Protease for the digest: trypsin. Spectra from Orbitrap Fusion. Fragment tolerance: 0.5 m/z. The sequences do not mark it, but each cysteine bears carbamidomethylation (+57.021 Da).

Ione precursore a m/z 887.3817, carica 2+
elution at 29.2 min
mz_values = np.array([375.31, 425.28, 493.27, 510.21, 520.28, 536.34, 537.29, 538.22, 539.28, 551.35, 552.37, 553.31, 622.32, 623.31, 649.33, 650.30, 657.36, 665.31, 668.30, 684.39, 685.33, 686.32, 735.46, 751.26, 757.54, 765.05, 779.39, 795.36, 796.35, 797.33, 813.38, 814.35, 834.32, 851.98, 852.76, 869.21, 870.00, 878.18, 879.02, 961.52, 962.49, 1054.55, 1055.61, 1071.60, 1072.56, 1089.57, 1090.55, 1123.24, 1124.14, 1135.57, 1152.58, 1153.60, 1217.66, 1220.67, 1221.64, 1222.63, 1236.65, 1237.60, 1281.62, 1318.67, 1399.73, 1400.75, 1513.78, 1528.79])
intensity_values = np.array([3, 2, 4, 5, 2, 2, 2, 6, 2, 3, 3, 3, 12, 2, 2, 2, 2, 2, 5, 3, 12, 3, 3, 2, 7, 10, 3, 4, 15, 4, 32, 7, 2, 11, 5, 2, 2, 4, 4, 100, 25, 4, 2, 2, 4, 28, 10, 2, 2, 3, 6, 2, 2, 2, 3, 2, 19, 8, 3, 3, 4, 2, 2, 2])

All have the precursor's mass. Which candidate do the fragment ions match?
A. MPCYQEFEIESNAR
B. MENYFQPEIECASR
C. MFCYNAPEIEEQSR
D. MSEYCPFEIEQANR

MENYFQPEIECASR, option B. Per candidate, the matched b and y ions number 3 for A, 15 for B, 1 for C and 1 for D.

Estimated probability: 0.99
Peaks accounted for:
y4: 493.27
y5: 622.32
y6: 735.46
y8: 961.52
y9: 1089.57
y10: 1236.65
y11: 1399.73
y12²⁺: 757.54
b3: 375.31
b4: 538.22
b5: 685.33
b6: 813.38
b9: 1152.58
b10: 1281.62
y9-H2O: 1071.60
y9-NH3: 1072.56
b4-H2O: 520.28
b5-NH3: 668.30
b6-H2O: 795.36
b6-NH3: 796.35
b9-NH3: 1135.57
a4: 510.21
b4 13C: 539.28
y5 13C: 623.31
b5 13C: 686.32
b6-NH3 13C: 797.33
b6 13C: 814.35
y8 13C: 962.49
y9 13C: 1090.55
b9 13C: 1153.60
y10 13C: 1237.60
y11 13C: 1400.75